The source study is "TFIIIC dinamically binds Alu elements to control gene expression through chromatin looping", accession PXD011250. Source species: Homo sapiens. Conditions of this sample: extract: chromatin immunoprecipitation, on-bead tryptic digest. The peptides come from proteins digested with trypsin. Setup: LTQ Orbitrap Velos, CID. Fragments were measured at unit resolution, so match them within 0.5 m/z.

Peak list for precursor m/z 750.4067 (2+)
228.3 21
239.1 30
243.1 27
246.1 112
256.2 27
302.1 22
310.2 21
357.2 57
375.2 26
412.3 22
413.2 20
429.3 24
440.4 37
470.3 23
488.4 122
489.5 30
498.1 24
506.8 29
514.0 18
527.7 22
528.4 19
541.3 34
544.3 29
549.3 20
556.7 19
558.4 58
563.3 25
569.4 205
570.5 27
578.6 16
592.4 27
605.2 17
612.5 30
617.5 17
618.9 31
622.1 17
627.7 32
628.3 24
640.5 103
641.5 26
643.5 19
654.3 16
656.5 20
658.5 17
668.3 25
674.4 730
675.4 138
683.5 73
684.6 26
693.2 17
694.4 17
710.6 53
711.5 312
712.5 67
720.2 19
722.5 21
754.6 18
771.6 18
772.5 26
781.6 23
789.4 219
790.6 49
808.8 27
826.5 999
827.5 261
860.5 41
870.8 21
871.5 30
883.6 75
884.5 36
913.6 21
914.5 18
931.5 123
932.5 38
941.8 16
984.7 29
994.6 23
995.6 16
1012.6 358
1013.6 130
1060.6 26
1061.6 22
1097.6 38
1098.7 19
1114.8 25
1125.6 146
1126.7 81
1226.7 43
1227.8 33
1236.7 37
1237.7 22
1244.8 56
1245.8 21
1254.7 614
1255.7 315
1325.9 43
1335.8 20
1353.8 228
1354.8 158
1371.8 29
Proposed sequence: VRALEAAN(+0.98)GELEVK (prob. 0.99)
Modified residues: deamidation on N8; Precursor neutral mass: 1498.799 Da; Order not shown by the fragments: V1-R2, A3-L4
Annotated peaks:
| m/z | ion |
|---|---|
| 246.1 | y2+ |
| 375.2 | y3+ |
| 488.4 | y4+ |
| 674.4 | y6+ |
| 789.4 | y7+ |
| 860.5 | y8+ |
| 931.5 | y9+ |
| 1060.6 | y10+ |
| 1244.8 | y12+ |
| 256.2 | b2+ |
| 440.4 | b4+ |
| 569.4 | b5+ |
| 640.5 | b6+ |
| 711.5 | b7+ |
| 826.5 | b8+ |
| 883.6 | b9+ |
| 1012.6 | b10+ |
| 1125.6 | b11+ |
| 1254.7 | b12+ |
| 1353.8 | b13+ |
| 357.2 | y3-H2O+ |
| 772.5 | y7-NH3+ |
| 913.6 | y9-H2O+ |
| 239.1 | b2-NH3+ |
| 310.2 | b3-NH3+ |
| 994.6 | b10-H2O+ |
| 1236.7 | b12-H2O+ |
| 1335.8 | b13-H2O+ |
| 412.3 | a4+ |
| 541.3 | a5+ |
| 612.5 | a6+ |
| 1097.6 | a11+ |
| 489.5 | y4+ iso1 |
| 570.5 | b5+ iso1 |
| 641.5 | b6+ iso1 |
| 675.4 | y6+ iso1 |
| 712.5 | b7+ iso1 |
| 790.6 | y7+ iso1 |
| 827.5 | b8+ iso1 |
| 884.5 | b9+ iso1 |
| 932.5 | y9+ iso1 |
| 1013.6 | b10+ iso1 |
| 1061.6 | y10+ iso1 |
| 1126.7 | b11+ iso1 |
| 1245.8 | y12+ iso1 |
| 1255.7 | b12+ iso1 |
| 1354.8 | b13+ iso1 |